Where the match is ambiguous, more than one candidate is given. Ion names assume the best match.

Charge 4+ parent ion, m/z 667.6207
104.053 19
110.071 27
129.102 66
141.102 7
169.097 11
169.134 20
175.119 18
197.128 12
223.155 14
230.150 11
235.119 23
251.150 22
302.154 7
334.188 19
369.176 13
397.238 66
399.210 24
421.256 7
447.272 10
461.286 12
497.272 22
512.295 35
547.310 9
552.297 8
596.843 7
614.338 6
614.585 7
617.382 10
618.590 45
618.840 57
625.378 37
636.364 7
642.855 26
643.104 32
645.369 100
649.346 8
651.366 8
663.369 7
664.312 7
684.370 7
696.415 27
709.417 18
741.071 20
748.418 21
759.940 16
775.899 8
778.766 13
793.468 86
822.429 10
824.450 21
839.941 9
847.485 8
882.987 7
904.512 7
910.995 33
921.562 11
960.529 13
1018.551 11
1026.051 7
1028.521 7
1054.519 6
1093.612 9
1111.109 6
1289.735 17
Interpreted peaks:
y1	175.12
y3	399.21
y4	512.30
y5	625.38
y6	696.42
y7	793.47
y7++	397.24
y8	921.56
y8++	461.29
y10	1093.61
y10++	547.31
y11++	596.84
y12	1289.74
y12++	645.37
y13++	709.42
y14++	759.94
y17++	911.00
y18++	960.53
y19++	1026.05
y19+++	684.37
y21++	1111.11
y21+++	741.07
y22+++	778.77
y23+++	824.45
y23++++	618.59
y24++++	642.86
b2	197.13
b3	334.19
b4	447.27
b6	617.38
b7	748.42
b8	847.49
b9	904.51
b10	1018.55
y12-H2O++	636.36
a2	169.13
precursor-NH3++++	663.37
int. PA-CO	141.10
int. PA	169.10
int. HL-CO	223.16
int. TK	230.15
int. PH	235.12
int. HL	251.15
int. GLM	302.15
int. PVGD	369.18
int. HLGL	421.26
int. PVGDK	497.27
int. PHLGLM	649.35
Imm-M	104.05
Imm-H	110.07
y23++++ isotope	618.84
y24++++ isotope	643.10
What it could be:
1. VPHLGLMVGNMTKPVGDKPALLSHR (confident, 99%)
Intensity explained: 88% | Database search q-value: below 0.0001 | Source protein: oligopeptidase A (Amuc_2167, B2UPU6) | Species: Akkermansia muciniphila | Residues whose order the peaks leave open: G5-L6, G16-D17, S23-H24

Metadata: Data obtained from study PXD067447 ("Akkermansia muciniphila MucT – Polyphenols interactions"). Sample species: Akkermansia muciniphila ATCC BAA-835. Experimental condition: strain: MucT (ATCC BAA-835); material: cells; medium: basal medium; treatment: vehicle control; time: 12 h. The protease used was trypsin. For these measurements the instrument was Orbitrap Exploris 480 and fragmentation was done by HCD.